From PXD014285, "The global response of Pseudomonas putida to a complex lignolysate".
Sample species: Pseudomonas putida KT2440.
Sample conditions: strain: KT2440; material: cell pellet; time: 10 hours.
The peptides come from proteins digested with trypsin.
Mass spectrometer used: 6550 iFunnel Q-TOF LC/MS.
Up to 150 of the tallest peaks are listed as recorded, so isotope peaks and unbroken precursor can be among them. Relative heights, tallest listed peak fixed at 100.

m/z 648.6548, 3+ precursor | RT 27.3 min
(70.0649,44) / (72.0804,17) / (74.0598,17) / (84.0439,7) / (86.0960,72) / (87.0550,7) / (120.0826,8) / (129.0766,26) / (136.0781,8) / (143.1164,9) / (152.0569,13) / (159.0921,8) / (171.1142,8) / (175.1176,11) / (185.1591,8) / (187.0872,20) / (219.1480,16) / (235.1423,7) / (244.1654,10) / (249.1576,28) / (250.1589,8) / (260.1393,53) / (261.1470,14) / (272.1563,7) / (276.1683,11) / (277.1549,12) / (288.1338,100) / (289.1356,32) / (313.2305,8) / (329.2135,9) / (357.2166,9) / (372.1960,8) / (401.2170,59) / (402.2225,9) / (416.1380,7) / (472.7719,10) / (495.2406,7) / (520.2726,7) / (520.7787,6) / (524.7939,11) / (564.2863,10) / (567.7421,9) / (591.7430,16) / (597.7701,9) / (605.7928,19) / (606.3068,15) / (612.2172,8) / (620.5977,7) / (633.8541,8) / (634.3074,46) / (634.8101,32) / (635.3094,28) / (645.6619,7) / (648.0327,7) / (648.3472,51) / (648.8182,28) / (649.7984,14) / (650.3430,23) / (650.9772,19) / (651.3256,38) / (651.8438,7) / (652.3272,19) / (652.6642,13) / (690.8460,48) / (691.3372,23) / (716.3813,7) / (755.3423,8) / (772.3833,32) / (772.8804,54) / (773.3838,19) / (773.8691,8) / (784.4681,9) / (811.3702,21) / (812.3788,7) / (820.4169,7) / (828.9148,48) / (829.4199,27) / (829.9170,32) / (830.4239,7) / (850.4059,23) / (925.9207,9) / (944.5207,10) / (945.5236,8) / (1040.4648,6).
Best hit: TWIYIGGITQGPHDETR
Match confidence: 99%
Monoisotopic mass: 1942.9537 Da | Bonds covered: 9 of 16 | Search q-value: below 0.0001 | Species: Pseudomonas putida | Precursor neutral mass: 1942.943 Da | Order not shown by the fragments: T1-W2, G7-I8, T9-Q10, G11-E15
Explained peaks: imm. P at 70.06; a1 at 74.06; imm. E-18 at 84.04; imm. L/I at 86.10; imm. Y at 136.08; internal IG-28 at 143.12; imm. W at 159.09; internal IG at 171.11; y1 at 175.12; internal IY-28 at 249.16; internal IY-28 13C at 250.16; a2 at 260.14; y2 at 276.17; internal IY at 277.15; b2 at 288.13; b2 13C at 289.14; b3 at 401.22; b3 13C at 402.22; b4 at 564.29; y11^2+ at 605.79; y12^2+ at 634.31; y12^2+ 13C at 634.81; y12^2+ 13C2 at 635.31; y13^2+ at 690.85; b6-18 at 716.38; y14^2+ at 772.38; y14^2+ 13C at 772.88; y14^2+ 13C2 at 773.38; y7 at 811.37; y7 13C at 812.38; y15-17^2+ at 820.42; y15^2+ at 828.91; y15^2+ 13C at 829.42; y15^2+ 13C2 at 829.92; y15^2+ 13C3 at 830.42; y9 at 1040.46